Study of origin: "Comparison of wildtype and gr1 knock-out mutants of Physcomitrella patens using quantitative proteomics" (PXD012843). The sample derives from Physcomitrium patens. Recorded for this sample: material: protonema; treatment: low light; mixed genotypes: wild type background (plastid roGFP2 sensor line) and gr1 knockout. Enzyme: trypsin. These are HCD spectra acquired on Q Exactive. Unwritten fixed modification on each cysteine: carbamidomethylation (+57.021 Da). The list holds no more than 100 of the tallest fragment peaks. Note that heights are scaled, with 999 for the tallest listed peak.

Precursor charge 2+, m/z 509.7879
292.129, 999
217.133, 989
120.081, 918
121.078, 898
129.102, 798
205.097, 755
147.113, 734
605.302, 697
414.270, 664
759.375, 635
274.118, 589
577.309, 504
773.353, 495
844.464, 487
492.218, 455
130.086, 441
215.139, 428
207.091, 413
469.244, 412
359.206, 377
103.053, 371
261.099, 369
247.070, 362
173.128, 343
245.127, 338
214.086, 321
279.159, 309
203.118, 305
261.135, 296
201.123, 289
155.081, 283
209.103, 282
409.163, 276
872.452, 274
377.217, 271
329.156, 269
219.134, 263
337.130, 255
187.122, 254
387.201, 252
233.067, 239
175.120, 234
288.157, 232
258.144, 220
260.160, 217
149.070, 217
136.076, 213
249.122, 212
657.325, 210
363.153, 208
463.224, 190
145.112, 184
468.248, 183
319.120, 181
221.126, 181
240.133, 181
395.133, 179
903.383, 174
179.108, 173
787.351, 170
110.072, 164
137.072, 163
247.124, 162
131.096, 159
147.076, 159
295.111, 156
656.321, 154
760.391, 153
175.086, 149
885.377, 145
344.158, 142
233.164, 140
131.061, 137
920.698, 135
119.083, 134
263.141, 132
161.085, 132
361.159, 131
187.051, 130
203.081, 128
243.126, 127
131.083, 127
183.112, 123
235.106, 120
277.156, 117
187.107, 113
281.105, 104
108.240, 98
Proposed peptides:
1) RGDYIPGLK, very likely
Mods: none | Molecular formula: C46H75N13O13 | Share of listed intensity explained: 23% | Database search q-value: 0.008 | Taxon: Physcomitrium patens | Precursor neutral mass: 1017.561 Da | Residues the ladder does not order: R1-D3, P6-G7
Assigned peaks: y1-H2O+ = 129.102 | y1-NH3+ = 130.086 | imm. Y = 136.076 | y1+ = 147.113 | b3+ = 329.156 | y4+ = 414.270 | b4+ = 492.218 | a5+ = 577.309 | b5+ = 605.302 | b7+ = 759.375 | a8+ = 844.464 | b8+ = 872.452